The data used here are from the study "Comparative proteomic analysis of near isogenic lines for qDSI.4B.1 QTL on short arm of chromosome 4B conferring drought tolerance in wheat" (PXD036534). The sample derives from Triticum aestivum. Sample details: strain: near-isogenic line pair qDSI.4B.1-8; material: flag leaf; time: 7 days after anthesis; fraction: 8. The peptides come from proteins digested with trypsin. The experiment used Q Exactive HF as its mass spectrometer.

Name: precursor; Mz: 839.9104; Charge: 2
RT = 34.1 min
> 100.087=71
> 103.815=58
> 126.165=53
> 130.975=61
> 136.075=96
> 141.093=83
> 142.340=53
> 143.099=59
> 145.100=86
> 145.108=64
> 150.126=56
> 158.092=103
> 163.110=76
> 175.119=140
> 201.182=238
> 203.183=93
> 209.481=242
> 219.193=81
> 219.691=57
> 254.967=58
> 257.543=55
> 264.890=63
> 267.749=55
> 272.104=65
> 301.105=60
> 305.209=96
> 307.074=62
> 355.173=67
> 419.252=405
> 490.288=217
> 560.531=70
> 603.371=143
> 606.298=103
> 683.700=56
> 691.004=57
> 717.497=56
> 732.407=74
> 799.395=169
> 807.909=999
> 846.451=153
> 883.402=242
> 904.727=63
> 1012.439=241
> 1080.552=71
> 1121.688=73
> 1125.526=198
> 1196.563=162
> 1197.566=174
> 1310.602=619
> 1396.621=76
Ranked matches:
- (itraq8)-NALENYSYNMR [0.65]
- (itraq8)-NALENYAYNM(ox)R [0.20]
The fragments do not clearly separate these candidates.
Observed mass: 1677.806 Da
Assignments (top candidate):
* 136.075 = imm. Y
* 158.092 = y1-NH3
* 175.119 = y1
* 305.209 = cleaved tag
* 419.252 = b1
* 490.288 = b2
* 603.371 = b3
* 732.407 = b4
* 846.451 = b5